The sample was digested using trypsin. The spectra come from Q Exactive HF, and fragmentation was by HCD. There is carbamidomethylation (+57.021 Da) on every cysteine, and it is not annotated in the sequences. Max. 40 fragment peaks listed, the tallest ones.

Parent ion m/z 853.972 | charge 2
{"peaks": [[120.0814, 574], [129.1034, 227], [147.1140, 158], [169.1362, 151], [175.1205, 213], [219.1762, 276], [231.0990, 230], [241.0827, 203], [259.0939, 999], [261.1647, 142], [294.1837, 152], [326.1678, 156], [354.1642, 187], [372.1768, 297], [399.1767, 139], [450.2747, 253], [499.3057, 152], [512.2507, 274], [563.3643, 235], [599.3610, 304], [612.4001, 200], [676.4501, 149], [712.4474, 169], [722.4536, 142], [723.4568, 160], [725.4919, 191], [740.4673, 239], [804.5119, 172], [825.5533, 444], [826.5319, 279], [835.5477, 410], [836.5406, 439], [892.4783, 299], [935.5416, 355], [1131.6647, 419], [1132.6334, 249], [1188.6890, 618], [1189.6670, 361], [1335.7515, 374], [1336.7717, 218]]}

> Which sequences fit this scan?
EEIFGPVMQILK[+27.9949]FK
ID confidence: 90%
Other possibilities: none found

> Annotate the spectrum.
b2 259.0939; y10 1188.6890; F immonium 120.0814; y9 1131.6647; y11 1335.7515; y7 935.5416; b3 372.1768; y3 450.2747; y4 563.3643; a2 231.0990; y1-H2O 129.1034; b2-H2O 241.0827; b3-H2O 354.1642; y6 804.5119; y1 147.1140; y2 294.1837; y5 676.4501

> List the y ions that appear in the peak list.
y1, y2, y3, y4, y5, y6, y7, y9, y10 and y11.

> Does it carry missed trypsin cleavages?
Count: 0.

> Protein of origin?
Aldehyde dehydrogenase, mitochondrial (ALDH2, P05091), residues 415 to 428.

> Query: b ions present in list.
b2 and b3.